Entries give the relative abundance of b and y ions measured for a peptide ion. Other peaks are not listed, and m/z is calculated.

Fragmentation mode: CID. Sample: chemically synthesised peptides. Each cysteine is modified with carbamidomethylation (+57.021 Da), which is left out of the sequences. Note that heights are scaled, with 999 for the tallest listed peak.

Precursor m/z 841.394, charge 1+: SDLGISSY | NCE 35
269.113 30 y2
316.150 140 b3
356.145 30 y3
373.172 110 b4
486.256 280 b5
526.251 240 y5
573.288 450 b6
660.320 999 b7

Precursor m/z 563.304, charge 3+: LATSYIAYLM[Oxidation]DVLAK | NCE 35
218.150 390 y2
331.234 322 y3
346.686 169 y6 2+
403.228 423 y7 2+
430.302 102 y4
484.760 643 y8 2+
520.278 372 y9 2+
536.271 254 b5
545.329 728 y5
576.820 34 y10 2+
649.356 34 b6
658.352 34 y11 2+
692.365 999 y6
701.868 559 y12 2+
720.393 34 b7
752.392 85 y13 2+
787.910 34 y14 2+
805.449 423 y7
883.456 34 b8
968.512 152 y8
1039.549 17 y9

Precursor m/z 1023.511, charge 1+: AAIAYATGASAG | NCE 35
463.215 54 y6
534.252 36 y7
561.303 71 b6
662.351 125 b7
697.315 71 y8
719.372 178 b8
768.352 54 y9
790.409 999 b9
877.441 820 b10
881.436 36 y10
948.479 589 b11

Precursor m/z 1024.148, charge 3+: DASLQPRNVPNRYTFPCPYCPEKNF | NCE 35
387.187 20 b4
408.224 40 y3
515.246 30 b5
612.299 10 b6
634.320 130 y5
674.858 40 b12 2+
756.389 10 b13 2+
794.350 70 y6
806.913 50 b14 2+
880.447 300 b15 2+
882.443 20 b8
928.974 30 b16 2+
939.919 30 y14 2+
957.413 30 y7
981.511 60 b9
996.940 20 y15 2+
1008.989 390 b17 2+
1045.467 30 y16 2+
1054.466 100 y8
1057.516 20 b18 2+
1095.001 20 y17 2+
1139.047 480 b19 2+
1152.022 20 y18 2+
1192.607 10 b11
1219.062 999 b20 2+
1267.589 20 b21 2+
1278.599 60 y20 2+
1311.550 130 y10
1332.110 689 b22 2+
1342.628 10 y21 2+
1396.158 300 b23 2+
1442.687 10 y23 2+
1458.618 30 y11
1722.729 20 y13

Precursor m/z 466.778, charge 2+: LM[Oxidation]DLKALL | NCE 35
222.663 54 y4 2+
245.186 135 y2
261.127 189 b2
279.205 108 y5 2+
309.170 162 b5 2+
316.223 135 y3
344.689 81 b6 2+
376.154 54 b3
401.231 675 b7 2+
410.236 54 y7 2+
444.318 999 y4
489.238 135 b4
672.429 702 y6
688.370 297 b6
801.454 486 b7
819.464 81 y7

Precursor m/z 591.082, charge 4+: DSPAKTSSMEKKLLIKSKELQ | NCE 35
203.066 67 b2
366.716 67 y6 2+
443.294 266 y11 3+
517.298 67 y4
529.988 133 y13 3+
536.342 666 y9 2+
543.968 133 b15 3+
600.299 200 b6
604.330 466 y5
621.692 133 y16 3+
645.822 67 b12 2+
658.375 133 b18 3+
664.437 333 y11 2+
688.070 533 y18 3+
701.389 333 b19 3+
702.364 133 b13 2+
720.420 133 y19 3+
728.958 333 y12 2+
732.425 333 y6
739.084 999 b20 3+
758.906 67 b14 2+
794.479 133 y13 2+
815.448 266 b15 2+
845.509 67 y7
881.511 67 y15 2+
932.035 200 y16 2+

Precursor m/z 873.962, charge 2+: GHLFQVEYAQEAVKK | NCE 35
275.208 50 y2
308.172 340 b3
374.276 80 y3
445.313 100 y4
455.240 130 b4
574.356 140 y5
582.817 20 y10 2+
583.299 300 b5
587.288 20 b10 2+
646.846 40 y11 2+
651.809 40 b11 2+
682.367 500 b6
687.328 90 b12 2+
702.414 140 y6
720.380 70 y12 2+
736.862 40 b13 2+
773.452 320 y7
776.922 999 y13 2+
800.910 40 b14 2+
811.410 400 b7
845.452 60 y14 2+
936.515 500 y8
974.473 240 b8
1045.510 220 b9
1065.557 769 y9
1164.626 649 y10
1173.569 140 b10
1292.684 390 y11
1302.611 160 b11
1373.648 170 b12
1439.753 619 y12
1472.717 380 b13
1552.837 220 y13
1600.812 30 b14

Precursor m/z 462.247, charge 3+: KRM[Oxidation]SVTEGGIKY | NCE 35
182.081 371 y1
240.644 114 y4 2+
310.176 314 y2
360.197 86 b6 2+
384.200 114 y7 2+
423.260 29 y3
424.718 171 b7 2+
432.239 57 b3
453.229 314 b8 2+
480.282 86 y4
481.740 143 b9 2+
519.271 86 b4
537.303 428 y5
538.282 999 b10 2+
602.329 856 b11 2+
618.339 143 b5
628.819 114 y11 2+
666.346 143 y6
767.393 171 y7
1075.556 57 b10

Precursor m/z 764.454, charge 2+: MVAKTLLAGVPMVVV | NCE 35
430.248 10 b4
541.326 10 b11 2+
544.316 659 y5
606.846 70 b12 2+
613.881 30 y12 2+
643.385 50 y6
644.380 50 b6
649.399 100 y13 2+
656.380 340 b13 2+
698.933 20 y14 2+
700.406 120 y7
705.914 250 b14 2+
757.464 40 b7
828.501 200 b8
884.527 50 y9
885.523 70 b9
984.591 999 b10
997.611 10 y10
1098.659 20 y11
1212.684 30 b12
1226.754 20 y12
1297.791 10 y13
1311.753 80 b13

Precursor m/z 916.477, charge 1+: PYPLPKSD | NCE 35
261.123 10 b2
349.172 20 y3
358.176 60 b3
446.225 709 y4
471.260 120 b4
559.309 20 y5
568.313 30 b5
656.361 999 y6
696.408 130 b6
783.440 230 b7
819.425 90 y7

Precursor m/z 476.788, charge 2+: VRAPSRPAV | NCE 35
256.177 60 b2
286.176 50 y3
327.214 30 b3
334.204 210 b6 2+
382.730 10 b7 2+
418.248 120 b8 2+
424.267 10 b4
427.254 999 y8 2+
511.299 20 b5
529.309 10 y5
626.362 130 y6
667.400 30 b6
697.399 200 y7

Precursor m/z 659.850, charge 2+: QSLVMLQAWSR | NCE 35
216.098 70 b2
262.151 230 y2
329.182 130 b3
428.250 170 b4
446.229 30 y7 2+
448.230 450 y3
495.763 60 y8 2+
519.267 470 y4
552.305 70 y9 2+
559.291 80 b5
647.326 629 y5
672.375 60 b6
760.410 709 y6
800.433 110 b7
871.471 130 b8
891.451 999 y7
990.519 360 y8
1057.550 170 b9
1103.603 140 y9
1144.582 70 b10
1190.635 20 y10

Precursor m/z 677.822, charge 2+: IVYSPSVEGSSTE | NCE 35
213.160 50 b2
249.108 30 y2
336.140 20 y3
376.223 140 b3
423.172 20 y4
463.255 180 b4
480.194 190 y5
560.308 70 b5
609.236 999 y6
647.340 130 b6
708.305 60 y7
746.408 709 b7
795.337 30 y8
875.451 340 b8
892.389 470 y9
932.472 50 b9
979.421 460 y10
1019.504 60 b10
1106.536 90 b11
1142.485 10 y11
1207.584 100 b12

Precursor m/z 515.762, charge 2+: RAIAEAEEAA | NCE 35
161.092 20 y2
290.135 10 y3
341.230 20 b3
371.198 40 b7 2+
412.267 20 b4
419.177 10 y4
435.719 280 b8 2+
471.238 999 b9 2+
490.214 30 y5
541.309 50 b5
612.346 40 b6
741.389 70 b7
870.432 200 b8
941.469 10 b9